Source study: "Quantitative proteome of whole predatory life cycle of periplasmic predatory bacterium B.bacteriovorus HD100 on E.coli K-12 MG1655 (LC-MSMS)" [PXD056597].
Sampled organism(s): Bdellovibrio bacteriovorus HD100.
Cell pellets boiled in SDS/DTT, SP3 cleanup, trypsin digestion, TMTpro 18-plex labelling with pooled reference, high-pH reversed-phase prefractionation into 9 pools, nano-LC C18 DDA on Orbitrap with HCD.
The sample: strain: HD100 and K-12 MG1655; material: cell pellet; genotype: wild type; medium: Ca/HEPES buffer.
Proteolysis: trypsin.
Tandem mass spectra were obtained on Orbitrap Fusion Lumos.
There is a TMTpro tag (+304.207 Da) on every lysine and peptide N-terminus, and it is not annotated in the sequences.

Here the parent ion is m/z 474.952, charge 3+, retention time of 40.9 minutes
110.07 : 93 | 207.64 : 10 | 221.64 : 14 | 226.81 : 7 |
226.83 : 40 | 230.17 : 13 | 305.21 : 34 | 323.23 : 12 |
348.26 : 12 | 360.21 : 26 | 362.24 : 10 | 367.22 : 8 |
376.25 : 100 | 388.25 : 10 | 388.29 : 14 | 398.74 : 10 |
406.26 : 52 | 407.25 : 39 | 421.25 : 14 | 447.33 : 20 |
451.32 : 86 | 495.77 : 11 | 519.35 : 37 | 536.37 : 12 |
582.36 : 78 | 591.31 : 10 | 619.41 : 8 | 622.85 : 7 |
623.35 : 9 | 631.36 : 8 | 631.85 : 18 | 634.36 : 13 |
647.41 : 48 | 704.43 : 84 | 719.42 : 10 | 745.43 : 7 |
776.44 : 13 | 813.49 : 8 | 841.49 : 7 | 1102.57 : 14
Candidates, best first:
* TLQGHMK | firm, 99%
Molecular formula: C50[13C]14H109N13[15N]4O16S
Calculated mass: 1421.8310 Da
Share of listed intensity explained: 58%
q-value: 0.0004
Protein match: CheW2 protein (cheW2, Q6MJF0)
Observed mass: 1421.834 Da
Residues the ladder does not order: none
Assigned peaks:
- 451.32: y1 +K
- 582.36: y2 +M
- 719.42: y3 +H
- 360.21: y3++
- 776.44: y4 +G
- 406.26: b1 +T
- 519.35: b2 +L
- 647.41: b3 +Q
- 704.43: b4 +G
- 841.49: b5 +H
- 421.25: b5++
- 619.41: a3
- 813.49: a5
- 110.07: H immonium
- 305.21: intact tag